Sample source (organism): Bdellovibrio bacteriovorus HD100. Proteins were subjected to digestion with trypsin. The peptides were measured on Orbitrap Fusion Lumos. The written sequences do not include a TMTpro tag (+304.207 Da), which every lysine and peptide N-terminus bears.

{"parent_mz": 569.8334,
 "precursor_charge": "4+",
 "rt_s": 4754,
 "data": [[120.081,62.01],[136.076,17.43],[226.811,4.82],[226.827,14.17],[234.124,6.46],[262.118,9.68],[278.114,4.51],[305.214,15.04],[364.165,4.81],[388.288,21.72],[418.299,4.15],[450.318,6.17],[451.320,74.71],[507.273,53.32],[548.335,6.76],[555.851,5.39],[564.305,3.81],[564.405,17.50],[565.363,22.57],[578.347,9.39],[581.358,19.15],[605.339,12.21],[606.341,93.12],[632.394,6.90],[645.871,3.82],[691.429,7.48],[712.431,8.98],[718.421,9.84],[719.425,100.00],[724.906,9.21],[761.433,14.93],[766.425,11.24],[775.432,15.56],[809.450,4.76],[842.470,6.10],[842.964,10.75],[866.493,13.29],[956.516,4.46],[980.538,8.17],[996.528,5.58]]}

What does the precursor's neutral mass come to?
The m/z less the proton mass (1.00728), all multiplied by 4, is 2275.304 Da.

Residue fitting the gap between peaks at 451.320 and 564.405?
The two peaks differ by 113.085; this matches leucine or isoleucine (L/I), residue mass 113.084.

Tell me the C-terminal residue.
Lysine, symbol K.

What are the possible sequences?
IVDYLRPETGTYLK
How sure: 0.99
Other contenders: none in contention

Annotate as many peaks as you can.
451.320,y1
581.358,b7^2
564.405,y2
136.076,imm(Y)
775.432,b11^2
305.214,whole tag
766.425,b11-H2O^2
724.906,b10^2
632.394,b3
418.299,b1
645.871,b8^2

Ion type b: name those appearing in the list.
b1, b3, b7, b8, b10 and b11.

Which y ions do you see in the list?
y1 and y2.

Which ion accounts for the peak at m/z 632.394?
Peak m/z 632.394 -> b3: the first 3 residues (IVD), charge 1+.